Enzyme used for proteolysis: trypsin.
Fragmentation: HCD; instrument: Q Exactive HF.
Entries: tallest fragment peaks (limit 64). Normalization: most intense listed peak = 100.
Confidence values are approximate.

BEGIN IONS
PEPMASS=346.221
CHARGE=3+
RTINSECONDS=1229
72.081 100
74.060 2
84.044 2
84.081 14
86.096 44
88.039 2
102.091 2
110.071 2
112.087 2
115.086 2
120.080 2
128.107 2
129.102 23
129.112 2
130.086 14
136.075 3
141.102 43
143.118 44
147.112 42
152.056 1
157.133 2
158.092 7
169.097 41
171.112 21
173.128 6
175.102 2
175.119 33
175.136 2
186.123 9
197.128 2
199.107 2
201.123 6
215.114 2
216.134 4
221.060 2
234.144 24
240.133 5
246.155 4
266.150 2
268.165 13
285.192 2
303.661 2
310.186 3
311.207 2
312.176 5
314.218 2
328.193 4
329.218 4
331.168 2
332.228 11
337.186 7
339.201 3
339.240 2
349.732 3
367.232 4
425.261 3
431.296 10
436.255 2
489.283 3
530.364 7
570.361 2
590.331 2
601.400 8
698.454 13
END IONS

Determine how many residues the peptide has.
Residues: 10.

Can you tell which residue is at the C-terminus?
K, that is, lysine.

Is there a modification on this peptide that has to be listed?
Yes. On the peptide: carbamidomethylation on K9.

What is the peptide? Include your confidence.
VAPAPAVVK[+57.0215]K
Conf.: 0.90
Close rivals: none

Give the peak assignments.
imm(V): 72.08
y1 2+: 74.06
imm(K-NH3): 84.08
y1-H2O: 129.10
y1-NH3: 130.09
int AP-CO: 141.10
a2: 143.12
y1: 147.11
int AP: 169.10
b2: 171.11
int APA: 240.13
int PAP: 266.15
b3: 268.17
int VK[+57.0215]: 285.19
a4: 311.21
y2-H2O: 314.22
y2: 332.23
int APAP: 337.19
b4: 339.20
y6 2+: 349.73
int PAVV: 367.23
y8-NH3 2+: 425.26
y3: 431.30
b5: 436.26
b6-H2O: 489.28
y4: 530.36
y5: 601.40
y6: 698.45